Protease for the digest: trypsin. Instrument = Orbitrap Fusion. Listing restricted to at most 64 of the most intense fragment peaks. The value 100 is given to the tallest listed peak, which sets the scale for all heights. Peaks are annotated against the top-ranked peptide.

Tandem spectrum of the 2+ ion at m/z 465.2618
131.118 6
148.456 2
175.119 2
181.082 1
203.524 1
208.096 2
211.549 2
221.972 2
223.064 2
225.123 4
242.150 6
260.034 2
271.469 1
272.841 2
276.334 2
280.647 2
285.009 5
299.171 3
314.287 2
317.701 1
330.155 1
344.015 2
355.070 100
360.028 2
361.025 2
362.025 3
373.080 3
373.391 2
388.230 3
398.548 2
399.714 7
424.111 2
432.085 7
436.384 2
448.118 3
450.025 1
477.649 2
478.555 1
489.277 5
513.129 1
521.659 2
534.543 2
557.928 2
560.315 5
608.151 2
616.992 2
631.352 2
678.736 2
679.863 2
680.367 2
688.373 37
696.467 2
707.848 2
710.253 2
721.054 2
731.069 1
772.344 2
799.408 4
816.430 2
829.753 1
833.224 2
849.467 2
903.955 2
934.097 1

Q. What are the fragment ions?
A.
- y8, 688.373
- y9-H2O 2+, 399.714
- b2, 242.150
- y5, 489.277
- y6, 560.315
- b2-NH3, 225.123
- y9-NH3, 799.408
- y4, 388.230
- b3, 299.171
- y1, 175.119
- y9, 816.430
- y7, 631.352

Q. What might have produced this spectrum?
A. LQGAATAAAR
Match confidence: 99%

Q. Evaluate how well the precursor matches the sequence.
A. m/z calculated: 465.2618. Resulting error: 0.0 ppm.